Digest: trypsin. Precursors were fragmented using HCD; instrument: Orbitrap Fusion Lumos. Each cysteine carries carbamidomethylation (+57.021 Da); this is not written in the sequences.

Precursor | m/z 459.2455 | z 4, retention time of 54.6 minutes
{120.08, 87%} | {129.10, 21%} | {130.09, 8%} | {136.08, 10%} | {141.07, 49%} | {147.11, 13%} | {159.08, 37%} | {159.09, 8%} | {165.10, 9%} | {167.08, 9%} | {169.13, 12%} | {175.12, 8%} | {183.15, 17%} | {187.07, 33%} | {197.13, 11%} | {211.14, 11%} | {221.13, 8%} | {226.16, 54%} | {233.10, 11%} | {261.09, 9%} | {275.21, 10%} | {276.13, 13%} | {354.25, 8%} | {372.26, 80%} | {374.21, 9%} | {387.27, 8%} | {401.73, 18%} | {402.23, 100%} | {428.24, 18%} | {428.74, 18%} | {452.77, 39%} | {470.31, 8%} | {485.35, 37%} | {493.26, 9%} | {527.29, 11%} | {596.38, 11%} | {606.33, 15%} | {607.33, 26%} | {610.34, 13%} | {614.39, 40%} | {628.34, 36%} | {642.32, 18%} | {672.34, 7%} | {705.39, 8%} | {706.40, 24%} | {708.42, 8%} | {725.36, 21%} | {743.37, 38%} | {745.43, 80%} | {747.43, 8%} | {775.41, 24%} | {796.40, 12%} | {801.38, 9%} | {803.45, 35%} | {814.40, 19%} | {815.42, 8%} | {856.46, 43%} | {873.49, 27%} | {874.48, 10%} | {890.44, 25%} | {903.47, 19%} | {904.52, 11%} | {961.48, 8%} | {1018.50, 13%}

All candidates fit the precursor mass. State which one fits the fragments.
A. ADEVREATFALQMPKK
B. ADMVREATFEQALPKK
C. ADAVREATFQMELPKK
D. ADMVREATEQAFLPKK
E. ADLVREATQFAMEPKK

Choice C, ADAVREATFQMELPKK. Matched ions (b and y): 4 for A, 5 for B, 12 for C, 5 for D and 6 for E.

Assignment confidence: 0.98
Annotation: 120.08 [immonium F] | 129.10 [y1-H2O] | 130.09 [y1-NH3] | 147.11 [y1] | 159.08 [a2] | 183.15 [int(LP-CO)] | 187.07 [b2] | 211.14 [int(LP)] | 226.16 [int(PK)] | 233.10 [int(ME-CO)] | 261.09 [int(ME)] | 275.21 [y2] | 276.13 [int(FQ)] | 354.25 [y3-H2O] | 372.26 [y3] | 428.24 [y7-H2O++] | 428.74 [y7-NH3++] | 485.35 [y4] | 493.26 [y12+++] | 596.38 [y5-H2O] | 614.39 [y5] | 642.32 [b6] | 745.43 [y6] | 796.40 [b8-H2O] | 814.40 [b8] | 856.46 [y7-NH3] | 873.49 [y7] | 961.48 [b9]